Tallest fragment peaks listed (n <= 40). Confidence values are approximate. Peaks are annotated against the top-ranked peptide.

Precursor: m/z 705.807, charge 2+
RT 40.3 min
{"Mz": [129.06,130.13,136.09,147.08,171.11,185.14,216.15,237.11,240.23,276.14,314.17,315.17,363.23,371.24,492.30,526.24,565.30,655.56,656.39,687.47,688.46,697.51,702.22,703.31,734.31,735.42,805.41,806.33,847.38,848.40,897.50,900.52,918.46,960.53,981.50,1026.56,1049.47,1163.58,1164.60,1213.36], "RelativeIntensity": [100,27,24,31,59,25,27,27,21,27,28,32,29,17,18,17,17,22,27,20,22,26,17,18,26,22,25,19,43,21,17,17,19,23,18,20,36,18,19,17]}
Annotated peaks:
| m/z | ion |
|---|---|
| 171.11 | a2 |
| 276.14 | y2 |
| 314.17 | b3 |
| 363.23 | y3 |
| 565.30 | y5 |
| 656.39 | y11²⁺ |
| 702.22 | y6 |
Best hit: VVDLMC(+47.98)HMASKE, 0.35

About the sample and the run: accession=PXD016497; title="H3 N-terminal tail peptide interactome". Taxon: Xenopus laevis. Sample conditions: material: egg extract; extract: biotinylated H3.3 N-terminal tail peptide pull-down, streptavidin beads. The peptides come from proteins digested with trypsin. Recorded with HCD fragmentation (instrument: Orbitrap Fusion). Fragment m/z values are accurate only to about 0.5.